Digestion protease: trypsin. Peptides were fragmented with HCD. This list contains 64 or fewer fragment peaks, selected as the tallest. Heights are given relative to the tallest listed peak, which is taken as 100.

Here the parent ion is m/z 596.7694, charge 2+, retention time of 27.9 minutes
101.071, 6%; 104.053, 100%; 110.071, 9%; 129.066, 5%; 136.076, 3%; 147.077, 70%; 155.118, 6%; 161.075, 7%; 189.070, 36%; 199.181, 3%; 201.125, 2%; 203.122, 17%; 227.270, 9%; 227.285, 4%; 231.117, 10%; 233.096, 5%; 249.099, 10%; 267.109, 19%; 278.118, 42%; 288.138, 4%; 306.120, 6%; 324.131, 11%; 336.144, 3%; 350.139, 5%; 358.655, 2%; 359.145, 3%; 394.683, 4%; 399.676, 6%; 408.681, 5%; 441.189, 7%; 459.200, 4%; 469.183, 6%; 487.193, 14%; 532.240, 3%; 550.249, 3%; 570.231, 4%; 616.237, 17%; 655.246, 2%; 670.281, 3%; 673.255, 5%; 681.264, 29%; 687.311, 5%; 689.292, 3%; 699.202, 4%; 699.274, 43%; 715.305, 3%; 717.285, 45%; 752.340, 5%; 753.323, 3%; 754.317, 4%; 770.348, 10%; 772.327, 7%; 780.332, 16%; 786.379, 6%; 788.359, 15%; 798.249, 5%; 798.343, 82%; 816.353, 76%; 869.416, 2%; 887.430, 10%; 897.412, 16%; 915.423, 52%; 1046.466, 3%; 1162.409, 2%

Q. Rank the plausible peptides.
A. EHGYETVVMGA - 99%

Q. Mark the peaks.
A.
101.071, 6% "unknown"; 104.053, 100% "imm. M"; 110.071, 9% "imm. H"; 129.066, 5% "y2-H2O+"; 136.076, 3% "imm. Y"; 147.077, 70% "y2+"; 155.118, 6% "unknown"; 161.075, 7% "internal MG-CO"; 189.070, 36% "internal MG"; 199.181, 3% "unknown"; 201.125, 2% "internal TV"; 203.122, 17% "internal VM-CO"; 227.270, 9% "unknown"; 227.285, 4% "unknown"; 231.117, 10% "internal VM"; 233.096, 5% "unknown"; 249.099, 10% "b2-H2O+"; 267.109, 19% "b2+"; 278.118, 42% "y3+"; 288.138, 4% "internal VMG"; 306.120, 6% "b3-H2O+"; 324.131, 11% "b3+"; 336.144, 3% "unknown"; 350.139, 5% "b6-H2O++"; 358.655, 2% "unknown"; 359.145, 3% "b6++"; 394.683, 4% "unknown"; 399.676, 6% "b7-H2O++"; 408.681, 5% "b7++"; 441.189, 7% "unknown"; 459.200, 4% "a4+"; 469.183, 6% "b4-H2O+"; 487.193, 14% "b4+"; 532.240, 3% "unknown"; 550.249, 3% "unknown"; 570.231, 4% "unknown"; 616.237, 17% "b5+"; 655.246, 2% "unknown"; 670.281, 3% "unknown"; 673.255, 5% "unknown"; 681.264, 29% "unknown"; 687.311, 5% "unknown"; 689.292, 3% "a6+"; 699.202, 4% "unknown"; 699.274, 43% "b6-H2O+"; 715.305, 3% "unknown"; 717.285, 45% "b6+"; 752.340, 5% "unknown"; 753.323, 3% "unknown"; 754.317, 4% "unknown"; 770.348, 10% "unknown"; 772.327, 7% "unknown"; 780.332, 16% "unknown"; 786.379, 6% "unknown"; 788.359, 15% "a7+"; 798.249, 5% "unknown"; 798.343, 82% "b7-H2O+"; 816.353, 76% "b7+"; 869.416, 2% "y8+"; 887.430, 10% "a8+"; 897.412, 16% "b8-H2O+"; 915.423, 52% "b8+"; 1046.466, 3% "b9+"; 1162.409, 2% "unknown"